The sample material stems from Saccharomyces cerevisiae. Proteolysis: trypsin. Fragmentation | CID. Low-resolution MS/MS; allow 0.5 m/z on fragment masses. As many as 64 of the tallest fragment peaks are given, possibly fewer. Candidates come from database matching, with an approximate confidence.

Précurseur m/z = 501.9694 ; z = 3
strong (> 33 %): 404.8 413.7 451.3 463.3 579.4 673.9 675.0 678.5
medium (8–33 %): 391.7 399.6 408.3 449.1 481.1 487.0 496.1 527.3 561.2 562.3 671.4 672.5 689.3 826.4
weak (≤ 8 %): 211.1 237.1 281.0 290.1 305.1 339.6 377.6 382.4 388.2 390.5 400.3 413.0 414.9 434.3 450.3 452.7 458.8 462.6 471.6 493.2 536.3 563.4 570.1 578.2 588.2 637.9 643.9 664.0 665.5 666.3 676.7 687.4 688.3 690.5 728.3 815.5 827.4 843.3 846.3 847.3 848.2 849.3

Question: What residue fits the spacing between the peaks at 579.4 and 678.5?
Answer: The gap amounts to 99.1; the matching residue is valine (V) at residue mass 99.1.

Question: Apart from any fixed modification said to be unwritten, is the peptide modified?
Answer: Yes. To report: an iTRAQ 8-plex tag on the N-terminus and an iTRAQ 8-plex tag on K7.

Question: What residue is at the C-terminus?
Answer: Residue: lysine (K).

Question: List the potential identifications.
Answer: [+304.2054]-PWTHVQK[+304.2054]
Posterior probability: 99%

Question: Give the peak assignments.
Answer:
m/z 451.3: y1
m/z 579.4: y2
m/z 678.5: y3
m/z 815.5: y4
m/z 408.3: y4²⁺
m/z 458.8: y5²⁺
m/z 689.3: b3
m/z 826.4: b4
m/z 413.7: b4²⁺
m/z 463.3: b5²⁺
m/z 527.3: b6²⁺
m/z 434.3: y1-NH3
m/z 562.3: y2-NH3
m/z 671.4: b3-H2O
m/z 404.8: b4-H2O²⁺
m/z 496.1: precursor-H2O³⁺
m/z 563.4: y2-NH3 iso1
m/z 827.4: b4 iso1